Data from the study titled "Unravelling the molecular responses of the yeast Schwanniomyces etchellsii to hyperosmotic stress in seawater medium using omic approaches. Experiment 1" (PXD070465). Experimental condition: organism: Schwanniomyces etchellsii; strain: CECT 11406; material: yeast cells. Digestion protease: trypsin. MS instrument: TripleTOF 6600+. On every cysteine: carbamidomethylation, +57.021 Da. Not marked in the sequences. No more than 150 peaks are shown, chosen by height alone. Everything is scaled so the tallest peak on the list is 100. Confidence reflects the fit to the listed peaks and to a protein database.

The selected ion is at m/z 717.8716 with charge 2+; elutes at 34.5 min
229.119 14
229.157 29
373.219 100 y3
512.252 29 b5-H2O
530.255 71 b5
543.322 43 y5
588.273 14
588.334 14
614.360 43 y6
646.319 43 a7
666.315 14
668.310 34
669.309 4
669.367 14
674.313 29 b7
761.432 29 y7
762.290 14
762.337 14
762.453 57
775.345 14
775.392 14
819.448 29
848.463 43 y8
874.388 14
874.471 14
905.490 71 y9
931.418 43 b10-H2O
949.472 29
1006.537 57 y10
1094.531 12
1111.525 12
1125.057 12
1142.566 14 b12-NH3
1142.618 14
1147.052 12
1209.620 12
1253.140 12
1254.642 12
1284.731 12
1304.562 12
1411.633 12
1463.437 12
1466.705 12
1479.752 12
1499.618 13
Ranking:
  (pyro)-QLGFTGSFAGLPTR, 99%
PTMs: cyclisation to pyroglutamate on the N-terminus | Mass error: -1.2 ppm | Backbone bonds with an ion: 7 of 13 | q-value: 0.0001